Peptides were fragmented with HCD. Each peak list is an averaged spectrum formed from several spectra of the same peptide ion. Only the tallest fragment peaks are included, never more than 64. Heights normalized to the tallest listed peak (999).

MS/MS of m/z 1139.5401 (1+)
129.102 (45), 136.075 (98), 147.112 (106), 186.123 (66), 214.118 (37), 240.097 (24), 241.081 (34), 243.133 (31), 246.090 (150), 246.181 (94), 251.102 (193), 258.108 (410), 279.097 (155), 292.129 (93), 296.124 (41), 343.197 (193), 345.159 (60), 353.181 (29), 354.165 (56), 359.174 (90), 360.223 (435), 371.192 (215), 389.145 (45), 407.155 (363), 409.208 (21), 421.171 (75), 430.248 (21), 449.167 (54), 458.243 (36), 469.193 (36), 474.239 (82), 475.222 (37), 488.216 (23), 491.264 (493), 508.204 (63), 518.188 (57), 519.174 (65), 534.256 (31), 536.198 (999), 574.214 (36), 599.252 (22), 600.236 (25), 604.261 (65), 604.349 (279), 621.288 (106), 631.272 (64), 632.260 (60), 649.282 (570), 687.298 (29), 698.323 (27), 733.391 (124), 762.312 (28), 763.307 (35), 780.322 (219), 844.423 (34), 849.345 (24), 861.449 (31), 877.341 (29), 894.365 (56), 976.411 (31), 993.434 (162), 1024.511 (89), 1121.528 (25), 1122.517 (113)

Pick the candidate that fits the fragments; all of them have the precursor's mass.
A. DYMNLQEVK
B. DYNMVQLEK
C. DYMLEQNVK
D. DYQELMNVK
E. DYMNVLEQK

The answer is DYQELMNVK, option D. Match counts for b and y ions: 7 for A, 5 for B, 9 for C, 15 for D and 5 for E.

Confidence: 99%
Peak assignments:
- 129.102: y1-H2O
- 136.075: immonium Y
- 147.112: y1
- 186.123: internal NV-CO
- 214.118: internal NV
- 240.097: internal QE-H2O
- 243.133: internal EL
- 246.090: internal MN
- 246.181: y2
- 251.102: a2
- 258.108: internal QE
- 279.097: b2
- 292.129: internal YQ
- 345.159: internal MNV
- 353.181: internal QEL-H2O
- 359.174: internal LMN
- 360.223: y3
- 371.192: internal QEL
- 407.155: b3
- 421.171: internal YQE
- 458.243: internal LMNV
- 474.239: y4-NH3
- 488.216: internal ELMN
- 491.264: y4
- 508.204: a4
- 518.188: b4-H2O
- 519.174: b4-NH3
- 534.256: internal YQEL
- 536.198: b4
- 604.349: y5
- 621.288: a5
- 631.272: b5-H2O
- 632.260: b5-NH3
- 649.282: b5
- 733.391: y6
- 762.312: b6-H2O
- 780.322: b6
- 844.423: y7-NH3
- 861.449: y7
- 877.341: b7-NH3
- 894.365: b7
- 976.411: b8-NH3
- 993.434: b8
- 1024.511: y8
- 1121.528: p-H2O
- 1122.517: p-NH3